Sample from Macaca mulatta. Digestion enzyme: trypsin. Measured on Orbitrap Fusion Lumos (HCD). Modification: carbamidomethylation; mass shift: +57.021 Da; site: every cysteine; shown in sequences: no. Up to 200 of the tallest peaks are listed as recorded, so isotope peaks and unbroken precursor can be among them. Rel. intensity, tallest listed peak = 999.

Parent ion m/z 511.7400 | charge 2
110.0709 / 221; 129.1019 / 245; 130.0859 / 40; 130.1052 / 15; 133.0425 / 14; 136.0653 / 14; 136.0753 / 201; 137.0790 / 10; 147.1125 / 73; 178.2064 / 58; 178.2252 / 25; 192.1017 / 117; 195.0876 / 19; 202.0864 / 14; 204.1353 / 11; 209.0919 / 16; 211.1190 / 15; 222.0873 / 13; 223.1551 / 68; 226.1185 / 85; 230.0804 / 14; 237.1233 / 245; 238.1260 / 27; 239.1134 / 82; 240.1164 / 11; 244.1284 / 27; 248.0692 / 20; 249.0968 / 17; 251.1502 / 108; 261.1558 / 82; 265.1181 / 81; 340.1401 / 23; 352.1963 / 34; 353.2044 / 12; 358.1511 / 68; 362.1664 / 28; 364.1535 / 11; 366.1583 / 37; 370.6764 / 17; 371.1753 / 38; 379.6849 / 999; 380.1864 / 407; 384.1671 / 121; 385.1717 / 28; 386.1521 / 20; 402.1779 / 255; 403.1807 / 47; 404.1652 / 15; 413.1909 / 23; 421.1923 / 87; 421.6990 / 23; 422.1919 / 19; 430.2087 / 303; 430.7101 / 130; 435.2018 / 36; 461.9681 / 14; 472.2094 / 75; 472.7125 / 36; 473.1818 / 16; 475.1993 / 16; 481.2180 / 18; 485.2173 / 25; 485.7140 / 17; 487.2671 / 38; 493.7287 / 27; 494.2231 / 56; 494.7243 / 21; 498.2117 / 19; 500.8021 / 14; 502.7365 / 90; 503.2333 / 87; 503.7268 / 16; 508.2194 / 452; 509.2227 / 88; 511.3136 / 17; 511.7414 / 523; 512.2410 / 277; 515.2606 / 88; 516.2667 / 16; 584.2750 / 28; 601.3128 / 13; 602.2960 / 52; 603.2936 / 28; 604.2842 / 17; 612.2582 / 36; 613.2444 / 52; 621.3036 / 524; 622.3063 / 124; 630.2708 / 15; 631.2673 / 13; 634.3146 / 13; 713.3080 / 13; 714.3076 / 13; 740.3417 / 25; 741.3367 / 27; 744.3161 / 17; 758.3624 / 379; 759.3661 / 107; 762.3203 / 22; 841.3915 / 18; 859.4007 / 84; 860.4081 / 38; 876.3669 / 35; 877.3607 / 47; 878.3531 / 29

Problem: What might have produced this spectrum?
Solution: YTHLSCNK
ID confidence: 99%
Could also be: nothing close

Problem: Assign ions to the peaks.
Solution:
147.1125,y1
261.1558,y2
508.2194,y4
621.3036,y5
758.3624,y6
379.6849,y6 2+
430.2087,y7 2+
265.1181,b2
402.1779,b3
515.2606,b4
602.2960,b5
762.3203,b6
876.3669,b7
129.1019,y1-H2O
130.0859,y1-NH3
244.1284,y2-NH3
741.3367,y6-NH3
370.6764,y6-H2O 2+
371.1753,y6-NH3 2+
841.3915,y7-H2O
384.1671,b3-H2O
744.3161,b6-H2O
237.1233,a2
487.2671,a4
502.7365,precursor-H2O 2+
511.7414,precursor 2+
211.1190,int(TH-CO)
223.1551,int(HL-CO)
239.1134,int(TH)
248.0692,int(SC)
251.1502,int(HL)
352.1963,int(THL)
475.1993,int(LSCN)
498.2117,int(HLSC)
110.0709,immonium H
133.0425,immonium C(cam)
136.0753,immonium Y
130.1052,y1-H2O iso1
137.0790,immonium Y iso1
238.1260,a2 iso1
240.1164,int(TH) iso1
380.1864,y6 2+ iso1
385.1717,b3-H2O iso1
403.1807,b3 iso1
430.7101,y7 2+ iso1
503.2333,precursor-H2O 2+ iso1
509.2227,y4 iso1
512.2410,precursor 2+ iso1
516.2667,b4 iso1
603.2936,b5 iso1
622.3063,y5 iso1
759.3661,y6 iso1

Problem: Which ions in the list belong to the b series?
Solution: b2, b3, b4, b5, b6 and b7.

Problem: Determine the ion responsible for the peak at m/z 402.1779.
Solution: The ion at m/z 402.1779 is b3, corresponding to the first 3 residues (YTH), charge 1+.

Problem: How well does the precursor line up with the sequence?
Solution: With a calculated m/z of 511.7398, the error comes to +0.3 ppm.

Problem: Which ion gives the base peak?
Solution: m/z 379.6849 is identified as y6 2+, representing the last 6 residues (HLSCNK), charge 2+.